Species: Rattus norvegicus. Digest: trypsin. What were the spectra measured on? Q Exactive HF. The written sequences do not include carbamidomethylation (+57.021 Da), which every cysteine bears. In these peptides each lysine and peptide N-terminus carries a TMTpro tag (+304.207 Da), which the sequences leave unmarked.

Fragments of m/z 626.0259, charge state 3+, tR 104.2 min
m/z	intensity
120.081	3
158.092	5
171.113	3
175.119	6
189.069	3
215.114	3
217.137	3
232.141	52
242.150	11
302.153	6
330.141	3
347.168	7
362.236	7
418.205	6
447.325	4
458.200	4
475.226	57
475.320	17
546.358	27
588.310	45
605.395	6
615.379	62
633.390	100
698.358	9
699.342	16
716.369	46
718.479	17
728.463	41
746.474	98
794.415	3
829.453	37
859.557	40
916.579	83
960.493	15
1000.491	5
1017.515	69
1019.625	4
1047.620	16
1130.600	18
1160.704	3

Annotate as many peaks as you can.
y1 +R at 175.119; y2 +G at 232.141; y3 +D at 347.168; y4 +A at 418.205; y5 +G at 475.226; y6 +L at 588.310; y7 +Q at 716.369; y8 +L at 829.453; y9 +M at 960.493; y10 +G at 1017.515; y11 +L at 1130.600; b1 +G at 362.236; b2 +I at 475.320; b3 +A at 546.358; b4 +S at 633.390; b5 +I at 746.474; b6 +L at 859.557; b7 +G at 916.579; b8 +M at 1047.620; b9 +L at 1160.704; y1-NH3 at 158.092; y2-NH3 at 215.114; y3-NH3 at 330.141; y5-NH3 at 458.200; y7-H2O at 698.358; y7-NH3 at 699.342; y10-NH3 at 1000.491; b4-H2O at 615.379; b5-H2O at 728.463; a2 at 447.325; a4 at 605.395; a5 at 718.479; a8 at 1019.625; internal LG at 171.113; internal GM at 189.069; internal LQ at 242.150; internal LGM at 302.153

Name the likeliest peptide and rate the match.
GIASILGMLQLGADGR
Estimated confidence: 99%